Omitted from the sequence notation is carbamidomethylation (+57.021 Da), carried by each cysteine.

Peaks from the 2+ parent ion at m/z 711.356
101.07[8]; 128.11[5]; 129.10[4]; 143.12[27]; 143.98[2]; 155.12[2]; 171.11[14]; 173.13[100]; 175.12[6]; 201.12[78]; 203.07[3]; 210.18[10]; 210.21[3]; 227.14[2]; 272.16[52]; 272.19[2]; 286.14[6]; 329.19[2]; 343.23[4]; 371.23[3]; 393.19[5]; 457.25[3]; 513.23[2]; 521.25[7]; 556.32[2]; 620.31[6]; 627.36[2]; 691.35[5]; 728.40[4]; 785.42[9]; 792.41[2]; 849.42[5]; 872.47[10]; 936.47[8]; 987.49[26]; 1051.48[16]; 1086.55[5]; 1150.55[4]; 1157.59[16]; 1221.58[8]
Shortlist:
* TVAVDSGTAVQAM[Oxidation]R (99%)
Modifications: oxidation on M13 | Share of listed intensity explained: 91% | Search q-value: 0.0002 | From protein: DNA-directed RNA polymerase subunit beta (rpoB, Q0K606) | Position in protein: 713-726 | Residues the ladder does not order: T1-V2, A12-M13
Annotation: 101.07 -> Imm-Q, 143.12 -> internal VA-28, 171.11 -> internal VA, 173.13 -> a2, 175.12 -> y1, 201.12 -> b2, 203.07 -> internal DS, 272.16 -> b3, 286.14 -> internal AVD, 329.19 -> y3-64, 343.23 -> a4, 371.23 -> b4, 393.19 -> y3, 457.25 -> y4-64, 521.25 -> y4, 556.32 -> y5-64, 620.31 -> y5, 627.36 -> y6-64, 691.35 -> y6, 728.40 -> y7-64, 785.42 -> y8-64, 792.41 -> y7, 849.42 -> y8, 936.47 -> y9, 987.49 -> y10-64, 1051.48 -> y10, 1086.55 -> y11-64, 1150.55 -> y11, 1157.59 -> y12-64, 1221.58 -> y12

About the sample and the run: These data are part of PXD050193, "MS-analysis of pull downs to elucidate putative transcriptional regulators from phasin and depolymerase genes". The sample originates from Cupriavidus necator H16. Sample details: strain: Re2058/pCB113 (derived from H16); material: promoter pull-down eluate from crude protein extract; medium: mineral salts medium with canola oil and urea; treatment: promoter DNA pull-down. Proteolytic enzyme: trypsin. What were the spectra measured on? Q Exactive HF. Multiply charged fragments may be listed at their singly charged m/z, since the data were charge-deconvoluted.